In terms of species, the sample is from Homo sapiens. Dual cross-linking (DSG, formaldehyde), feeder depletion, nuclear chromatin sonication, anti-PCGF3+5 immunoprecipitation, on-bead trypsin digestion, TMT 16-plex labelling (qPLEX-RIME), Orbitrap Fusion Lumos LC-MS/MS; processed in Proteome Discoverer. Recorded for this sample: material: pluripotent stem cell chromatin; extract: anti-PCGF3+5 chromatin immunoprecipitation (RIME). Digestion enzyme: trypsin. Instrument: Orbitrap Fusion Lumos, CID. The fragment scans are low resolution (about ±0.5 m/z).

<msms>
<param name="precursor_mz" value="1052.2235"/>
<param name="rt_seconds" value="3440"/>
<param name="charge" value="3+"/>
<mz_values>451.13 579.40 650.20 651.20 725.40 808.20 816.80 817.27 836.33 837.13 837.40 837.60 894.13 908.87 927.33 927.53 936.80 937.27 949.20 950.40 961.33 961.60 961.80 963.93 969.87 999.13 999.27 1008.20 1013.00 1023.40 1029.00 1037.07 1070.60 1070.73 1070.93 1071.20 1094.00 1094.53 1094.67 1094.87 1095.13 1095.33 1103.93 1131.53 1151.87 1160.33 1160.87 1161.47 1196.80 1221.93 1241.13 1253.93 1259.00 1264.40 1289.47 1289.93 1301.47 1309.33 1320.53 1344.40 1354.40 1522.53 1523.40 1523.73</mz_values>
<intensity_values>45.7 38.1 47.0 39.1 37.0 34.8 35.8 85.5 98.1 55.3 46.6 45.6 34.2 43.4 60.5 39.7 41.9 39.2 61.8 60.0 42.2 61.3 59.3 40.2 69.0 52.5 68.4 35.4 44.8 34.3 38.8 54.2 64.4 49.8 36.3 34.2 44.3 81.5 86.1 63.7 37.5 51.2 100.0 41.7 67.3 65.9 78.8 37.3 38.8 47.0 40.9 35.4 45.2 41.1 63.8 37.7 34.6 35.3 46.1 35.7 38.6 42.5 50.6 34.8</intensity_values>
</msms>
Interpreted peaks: [(1103.93, "b17^2"), (836.33, "y5"), (817.27, "y13^2"), (1160.33, "b18^2"), (961.60, "b14^2"), (650.20, "y3"), (1320.53, "y10"), (451.13, "y1"), (579.40, "y2"), (725.40, "y11^2")]
Shortlist: {"[TMTpro]-NGFIQSLK[Succinyl]DDPSQSANVLGEAQK[TMTpro]": "about even, 40%"}
Measured neutral mass: 3153.649 Da